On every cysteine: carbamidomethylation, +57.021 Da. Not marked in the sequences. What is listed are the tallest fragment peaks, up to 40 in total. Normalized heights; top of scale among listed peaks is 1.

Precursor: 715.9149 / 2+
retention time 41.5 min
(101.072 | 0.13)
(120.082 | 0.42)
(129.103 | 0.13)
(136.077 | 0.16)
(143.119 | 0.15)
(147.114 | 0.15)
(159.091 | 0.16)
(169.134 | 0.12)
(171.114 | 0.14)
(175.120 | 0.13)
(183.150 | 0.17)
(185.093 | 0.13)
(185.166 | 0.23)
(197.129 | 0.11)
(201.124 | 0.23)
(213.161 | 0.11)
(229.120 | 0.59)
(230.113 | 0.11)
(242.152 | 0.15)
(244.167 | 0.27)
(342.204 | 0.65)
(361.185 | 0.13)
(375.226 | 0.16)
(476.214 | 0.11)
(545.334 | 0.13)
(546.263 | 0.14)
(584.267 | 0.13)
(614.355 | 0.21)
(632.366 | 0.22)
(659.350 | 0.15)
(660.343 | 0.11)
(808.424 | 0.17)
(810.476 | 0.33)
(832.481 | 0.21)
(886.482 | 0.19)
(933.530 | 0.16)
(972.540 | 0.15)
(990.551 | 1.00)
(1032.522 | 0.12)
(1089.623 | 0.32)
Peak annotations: [(147.11, "y_1"), (375.23, "y_3"), (545.33, "y_5"), (632.37, "y_6"), (832.48, "y_8"), (933.53, "y_9"), (990.55, "y_10"), (1089.62, "y_11"), (229.12, "b_2"), (342.20, "b_3"), (129.10, "y_1-H2O"), (614.36, "y_6-H2O"), (972.54, "y_10-H2O"), (201.12, "a_2"), (143.12, "GI-CO internal"), (171.11, "GI internal"), (185.17, "LV-CO internal"), (213.16, "LV internal")]
Interpretation: IDLVGTSISGILDK - 99%
Theoretical neutral mass: 1429.8028 Da | Mass error: +8.7 ppm | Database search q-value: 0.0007 | From protein: SH3 domain-containing kinase-binding protein 1 (SH3KBP1, A0A3Q2HH35) | Location: 484-497 | Measured neutral mass: 1429.815 Da

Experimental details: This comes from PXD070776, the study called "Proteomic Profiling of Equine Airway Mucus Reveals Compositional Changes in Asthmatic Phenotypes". Taxon: Equus caballus. The peptides result from digestion with trypsin. The mass spectrometer used was Q Exactive HF, with HCD as the fragmentation method.